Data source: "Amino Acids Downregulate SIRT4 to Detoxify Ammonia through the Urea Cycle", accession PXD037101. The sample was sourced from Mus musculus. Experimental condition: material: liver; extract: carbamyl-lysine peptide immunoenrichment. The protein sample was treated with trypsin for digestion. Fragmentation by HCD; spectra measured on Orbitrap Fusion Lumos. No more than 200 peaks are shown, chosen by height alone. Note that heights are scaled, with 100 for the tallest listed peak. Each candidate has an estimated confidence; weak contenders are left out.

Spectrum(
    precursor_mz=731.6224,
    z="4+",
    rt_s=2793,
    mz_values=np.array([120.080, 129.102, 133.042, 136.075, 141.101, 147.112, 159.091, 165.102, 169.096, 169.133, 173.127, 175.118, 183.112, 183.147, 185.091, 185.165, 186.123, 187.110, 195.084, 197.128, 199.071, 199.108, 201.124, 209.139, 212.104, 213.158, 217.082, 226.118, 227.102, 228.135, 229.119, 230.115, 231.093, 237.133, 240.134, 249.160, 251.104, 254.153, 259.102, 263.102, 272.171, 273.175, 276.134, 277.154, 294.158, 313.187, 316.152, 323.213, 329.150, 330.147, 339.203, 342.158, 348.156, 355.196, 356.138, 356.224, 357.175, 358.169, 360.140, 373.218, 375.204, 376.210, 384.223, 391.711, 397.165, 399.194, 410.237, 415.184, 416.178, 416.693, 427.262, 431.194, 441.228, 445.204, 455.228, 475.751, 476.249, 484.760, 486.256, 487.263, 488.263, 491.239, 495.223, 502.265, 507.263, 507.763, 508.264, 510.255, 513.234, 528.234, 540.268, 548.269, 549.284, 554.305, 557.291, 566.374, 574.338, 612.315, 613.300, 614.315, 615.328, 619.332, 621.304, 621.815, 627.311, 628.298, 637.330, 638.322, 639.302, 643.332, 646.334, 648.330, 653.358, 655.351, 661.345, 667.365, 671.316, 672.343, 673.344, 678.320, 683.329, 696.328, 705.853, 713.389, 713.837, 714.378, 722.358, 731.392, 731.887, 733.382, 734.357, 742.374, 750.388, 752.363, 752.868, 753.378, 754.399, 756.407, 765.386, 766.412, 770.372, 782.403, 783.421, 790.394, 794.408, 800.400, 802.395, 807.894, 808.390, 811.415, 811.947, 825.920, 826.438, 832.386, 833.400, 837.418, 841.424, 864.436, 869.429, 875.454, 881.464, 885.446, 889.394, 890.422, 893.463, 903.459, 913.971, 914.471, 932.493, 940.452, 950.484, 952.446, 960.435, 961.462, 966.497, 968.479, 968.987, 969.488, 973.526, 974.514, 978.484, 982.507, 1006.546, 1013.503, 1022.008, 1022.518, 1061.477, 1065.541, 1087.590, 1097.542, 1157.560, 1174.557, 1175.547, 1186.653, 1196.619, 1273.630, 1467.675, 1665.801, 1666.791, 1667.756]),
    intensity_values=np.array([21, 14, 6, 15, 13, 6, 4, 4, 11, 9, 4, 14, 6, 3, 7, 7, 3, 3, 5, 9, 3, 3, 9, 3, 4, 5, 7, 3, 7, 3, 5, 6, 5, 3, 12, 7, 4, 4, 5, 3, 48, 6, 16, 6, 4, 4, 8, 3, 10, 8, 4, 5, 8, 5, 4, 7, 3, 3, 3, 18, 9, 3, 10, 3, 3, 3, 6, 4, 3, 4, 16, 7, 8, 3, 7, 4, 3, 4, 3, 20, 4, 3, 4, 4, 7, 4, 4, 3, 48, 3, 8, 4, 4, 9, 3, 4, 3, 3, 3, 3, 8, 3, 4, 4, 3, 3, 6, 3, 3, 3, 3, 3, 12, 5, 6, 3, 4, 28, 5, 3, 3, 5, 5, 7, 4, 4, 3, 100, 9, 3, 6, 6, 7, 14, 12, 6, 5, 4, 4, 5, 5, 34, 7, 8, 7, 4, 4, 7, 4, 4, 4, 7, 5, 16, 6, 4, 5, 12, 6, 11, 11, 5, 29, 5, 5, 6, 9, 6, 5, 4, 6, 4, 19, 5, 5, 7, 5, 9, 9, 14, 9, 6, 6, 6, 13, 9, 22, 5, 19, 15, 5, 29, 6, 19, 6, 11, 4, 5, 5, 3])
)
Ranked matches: {"AK[Carbamidomethyl]VAPEEVSEVIFGHVLTAGC[Carbamidomethyl]GQNPTR": 0.80, "[Carbamidomethyl]-AKVAPEEVSEVIFGHVLTAGC[Carbamidomethyl]GQNPTR": 0.10}
Marked peaks (best match): 782.40 b7, 889.39 y8, 1174.56 y11, 672.34 y6, 1061.48 y10, 120.08 b2-H2O(2+), 487.26 y4, 960.44 y9, 373.22 y3, 427.26 b4, 832.39 y7, 1097.54 b10, 175.12 y1, 1022.01 y19(2+), 141.10 int(AP-CO), 864.44 y16(2+), 653.36 b6, 240.13 b2-NH3, 169.10 int(AP), 1273.63 y12, 881.46 b8, 875.45 b16(2+), 1022.52 y19(2+) 13C, 973.53 b18-H2O(2+), 969.49 y18-H2O(2+), 913.97 y17(2+), 201.12 int(EV-CO), 978.48 y18(2+), 615.33 y5, 316.15 int(EVS), 540.27 b10-H2O(2+), 227.10 int(PE), 807.89 y15(2+), 185.17 int(VI-CO), 217.08 int(SE), 356.22 b3, 825.92 b15(2+), 914.47 y17(2+) 13C, 1013.50 y19-NH3(2+), 133.04 imm(C(cam)), 1196.62 b11, 410.24 b4-NH3, 230.12 int(TAG), 734.36 y14(2+), 950.48 b9-H2O, 637.33 y12(2+), 213.16 int(VI), 229.12 int(EV), 342.16 int(FGH), 655.35 b12(2+), 673.34 y6 13C, 705.85 y13(2+), 488.26 y4 13C, 212.10 int(NP), 254.15 b5-NH3(2+), 549.28 b10(2+), 294.16 int(GHV), 484.76 b9(2+), 475.75 b9-H2O(2+), 808.39 y15(2+) 13C, 765.39 b7-NH3, 339.20 b3-NH3, 416.69 y7(2+), 199.07 int(SE-H2O), 199.11 int(PT), 445.20 y8(2+), 187.11 y3(2+), 237.13 int(HV), 476.25 b9-H2O(2+) 13C, 209.14 int(HV-CO), 391.71 b7(2+)